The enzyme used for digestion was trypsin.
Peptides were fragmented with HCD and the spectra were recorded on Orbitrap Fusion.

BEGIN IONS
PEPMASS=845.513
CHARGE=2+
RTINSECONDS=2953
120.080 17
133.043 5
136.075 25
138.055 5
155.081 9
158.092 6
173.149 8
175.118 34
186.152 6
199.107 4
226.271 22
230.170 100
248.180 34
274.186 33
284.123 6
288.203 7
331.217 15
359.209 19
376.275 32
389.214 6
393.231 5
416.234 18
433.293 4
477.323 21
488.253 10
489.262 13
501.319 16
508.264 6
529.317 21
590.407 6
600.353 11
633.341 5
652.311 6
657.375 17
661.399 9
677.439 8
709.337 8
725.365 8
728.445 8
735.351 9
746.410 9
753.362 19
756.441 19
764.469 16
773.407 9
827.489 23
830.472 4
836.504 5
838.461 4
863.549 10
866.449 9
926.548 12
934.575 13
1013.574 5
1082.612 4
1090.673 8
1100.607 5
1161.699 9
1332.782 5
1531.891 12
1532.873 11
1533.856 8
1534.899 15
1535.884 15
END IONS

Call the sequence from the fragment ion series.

The neutral mass of the precursor (m/z 845.513, 2+) is 1689.011 Da.

y series (read from the C-terminus; start 19.018, water plus a proton):
y1 376.275: +357.257 = K(+229.16)
y2 477.323: +101.048 = T
y3 590.407: +113.084 = L/I
y4 677.439: +87.032 = S
y5 764.469: +87.030 = S
y7 934.575: +170.106 = a gap that may be A + V, or G + L/I (this step gives no order)
y? 1090.673: +156.098 = a gap that may be R, or G + V (this step gives no order)
y? 1161.699: +71.026 = A
The last y ion falls 528.32 short of MH+, which corresponds to a gap that may be L/I + W, after taking off the terminal +229.16 (this step gives no order)

For the b series, read from the N-terminus and start from a proton (1.007):
b1 359.209: +358.202 = E with the terminal +229.16
b2 416.234: +57.025 = G
b3 529.317: +113.083 = L/I
b4 600.353: +71.036 = A
b5 657.375: +57.022 = G
b6 756.441: +99.066 = V
b7 827.489: +71.048 = A
b8 926.548: +99.059 = V
b9 1013.574: +87.026 = S
b10 1100.607: +87.033 = S
Whole peptide (MH+, less water) minus the last b ion: 571.40 = unidentified residues

Spectrum assigned to (tmt)-EGIAGVAVSSITK(tmt) (calc. 1689.008 Da). These steps cannot tell L from I.

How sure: 99%
Peaks accounted for:
* 230.170 = tag ion
* 331.217 = a1
* 359.209 = b1
* 376.275 = y1
* 416.234 = b2
* 477.323 = y2
* 501.319 = a3
* 529.317 = b3
* 590.407 = y3
* 600.353 = b4
* 657.375 = b5
* 677.439 = y4
* 728.445 = a6
* 756.441 = b6
* 764.469 = y5
* 827.489 = b7
* 836.504 = prec-H2O(2+)
* 926.548 = b8
* 934.575 = y7
* 1013.574 = b9
* 1082.612 = b10-H2O
* 1090.673 = y9
* 1100.607 = b10
* 1161.699 = y10